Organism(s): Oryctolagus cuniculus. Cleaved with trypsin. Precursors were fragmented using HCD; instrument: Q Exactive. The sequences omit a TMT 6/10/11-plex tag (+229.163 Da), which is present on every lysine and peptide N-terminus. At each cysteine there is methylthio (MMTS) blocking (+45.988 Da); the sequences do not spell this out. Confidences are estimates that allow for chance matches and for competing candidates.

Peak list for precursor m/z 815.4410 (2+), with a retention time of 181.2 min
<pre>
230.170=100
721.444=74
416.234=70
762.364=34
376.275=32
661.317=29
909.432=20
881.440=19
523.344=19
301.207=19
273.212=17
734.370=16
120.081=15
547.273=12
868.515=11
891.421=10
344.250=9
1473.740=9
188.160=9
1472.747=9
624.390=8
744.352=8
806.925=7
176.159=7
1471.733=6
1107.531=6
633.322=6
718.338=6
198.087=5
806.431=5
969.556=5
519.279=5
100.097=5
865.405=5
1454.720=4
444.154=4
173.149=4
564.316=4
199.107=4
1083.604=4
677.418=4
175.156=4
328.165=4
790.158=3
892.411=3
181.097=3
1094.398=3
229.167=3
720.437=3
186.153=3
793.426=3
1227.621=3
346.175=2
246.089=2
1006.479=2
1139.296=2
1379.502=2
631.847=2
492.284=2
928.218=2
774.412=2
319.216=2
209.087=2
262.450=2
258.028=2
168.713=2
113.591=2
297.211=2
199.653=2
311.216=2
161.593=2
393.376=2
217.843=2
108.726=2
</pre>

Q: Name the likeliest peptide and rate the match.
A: ADMNTFPTFK, probability 99%

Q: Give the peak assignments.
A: 120.081 (immonium F) | 181.097 (internal PT-H2O) | 199.107 (internal PT) | 230.170 (whole tag) | 246.089 (internal MN) | 273.212 (a1+) | 301.207 (b1+) | 328.165 (internal TFP-H2O) | 346.175 (internal TFP) | 376.275 (y1+) | 416.234 (b2+) | 519.279 (a3+) | 523.344 (y2+) | 547.273 (b3+) | 624.390 (y3+) | 633.322 (a4+) | 661.317 (b4+) | 721.444 (y4+) | 734.370 (a5+) | 744.352 (b5-H2O+) | 762.364 (b5+) | 806.431 (p-H2O++) | 806.925 (p-NH3++) | 868.515 (y5+) | 881.440 (a6+) | 891.421 (b6-H2O+) | 892.411 (b6-NH3+) | 909.432 (b6+) | 969.556 (y6+) | 1006.479 (b7+) | 1083.604 (y7+) | 1107.531 (b8+)

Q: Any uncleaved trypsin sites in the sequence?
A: Missed sites: 0.

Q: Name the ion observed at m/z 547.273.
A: You are looking at b3+ at m/z 547.273, which corresponds to the first 3 residues (ADM), charge 1+.

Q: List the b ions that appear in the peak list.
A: b1, b2, b3, b4, b5, b6, b7 and b8.